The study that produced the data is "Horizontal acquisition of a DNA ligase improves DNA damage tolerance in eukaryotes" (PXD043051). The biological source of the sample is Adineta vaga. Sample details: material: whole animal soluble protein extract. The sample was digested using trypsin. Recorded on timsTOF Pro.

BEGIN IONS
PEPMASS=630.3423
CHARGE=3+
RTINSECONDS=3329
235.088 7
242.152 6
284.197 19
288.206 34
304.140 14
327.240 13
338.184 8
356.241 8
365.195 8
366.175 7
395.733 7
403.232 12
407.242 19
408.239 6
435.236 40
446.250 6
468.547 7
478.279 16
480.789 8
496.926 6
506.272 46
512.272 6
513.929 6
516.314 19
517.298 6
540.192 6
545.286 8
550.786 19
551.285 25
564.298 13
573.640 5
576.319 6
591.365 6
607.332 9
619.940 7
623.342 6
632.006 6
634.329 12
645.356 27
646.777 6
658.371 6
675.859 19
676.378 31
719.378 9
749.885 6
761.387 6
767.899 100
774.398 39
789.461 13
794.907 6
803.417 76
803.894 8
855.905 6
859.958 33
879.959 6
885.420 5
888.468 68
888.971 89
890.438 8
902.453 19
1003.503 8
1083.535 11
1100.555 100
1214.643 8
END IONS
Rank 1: IGIAPSHIPTQEEIDIR (very strong)
Modifications: none | Chemical formula: C83H137N23O27 | Monoisotopic mass: 1888.0054 Da | Precursor mass error: -0.2 ppm | Intensity explained: 73% | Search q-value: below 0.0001
Assigned peaks: GIA internal 242.152 | b(3) 284.197 | y(2) 288.206 | SHI internal 338.184 | y(3) 403.232 | PSHI internal 435.236 | y(4) 516.314 | y(9)^2+ 550.786 | y(9)^2+ isotope 551.285 | y(15)^3+ 573.640 | y(10)^2+ 607.332 | y(5) 645.356 | b(7)-18 658.371 | y(11)^2+ 675.859 | b(7) 676.378 | y(12)^2+ 719.378 | y(13)^2+ 767.899 | y(6) 774.398 | b(8) 789.461 | y(14)-17^2+ 794.907 | y(14)^2+ 803.417 | y(15)^2+ 859.958 | y(16)-17^2+ 879.959 | y(7)-17 885.420 | y(16)^2+ 888.468 | y(16)^2+ isotope 888.971 | y(7) 902.453 | y(8) 1003.503 | y(9)-17 1083.535 | y(9) 1100.555